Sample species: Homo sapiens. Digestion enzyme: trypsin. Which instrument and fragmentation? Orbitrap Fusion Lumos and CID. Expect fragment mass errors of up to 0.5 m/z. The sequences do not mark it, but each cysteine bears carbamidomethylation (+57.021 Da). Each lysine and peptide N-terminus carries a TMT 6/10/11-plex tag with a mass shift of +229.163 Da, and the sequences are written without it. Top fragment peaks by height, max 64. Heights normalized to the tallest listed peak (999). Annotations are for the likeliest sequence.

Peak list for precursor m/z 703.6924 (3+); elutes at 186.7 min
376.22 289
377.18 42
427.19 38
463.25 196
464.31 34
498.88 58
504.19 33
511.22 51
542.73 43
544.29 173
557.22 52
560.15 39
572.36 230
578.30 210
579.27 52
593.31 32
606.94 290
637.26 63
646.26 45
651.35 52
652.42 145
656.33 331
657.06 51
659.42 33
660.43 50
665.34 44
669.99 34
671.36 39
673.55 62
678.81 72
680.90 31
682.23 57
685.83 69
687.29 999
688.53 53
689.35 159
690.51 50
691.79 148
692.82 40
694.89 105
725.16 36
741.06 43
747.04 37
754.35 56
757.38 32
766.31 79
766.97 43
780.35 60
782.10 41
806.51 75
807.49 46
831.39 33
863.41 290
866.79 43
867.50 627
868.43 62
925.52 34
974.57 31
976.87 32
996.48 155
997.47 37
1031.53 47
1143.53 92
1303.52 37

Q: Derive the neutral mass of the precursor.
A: 2108.055 Da = 3 × (m/z − 1.00728).

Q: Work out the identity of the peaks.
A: y1 +K = 376.22, y2 +S = 463.25, y3 +D = 578.30, y5 +VE = 806.51, y7²⁺ +FC = 557.22, b4 = 754.35, b6 +IE = 996.48, b7 +F = 1143.53, b7²⁺ = 572.36, b8 +C = 1303.52, b8²⁺ = 652.42, b10²⁺ +VE = 766.31, y4-H2O = 689.35, b12²⁺ or b5 = 867.50, y1 isotope = 377.18, y2 isotope = 464.31, y4-H2O isotope = 690.51, y5 isotope = 807.49, b6 isotope = 997.47

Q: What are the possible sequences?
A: DYVFIEFCVEDSK (confidence 99%)

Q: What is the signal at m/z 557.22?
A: m/z 557.22 is labelled y7²⁺, which refers to the last 7 residues (FCVEDSK), charge 2+.

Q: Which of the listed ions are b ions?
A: b4, b6, b7, b8 and b10.

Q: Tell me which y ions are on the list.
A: y1, y2, y3, y5 and y7.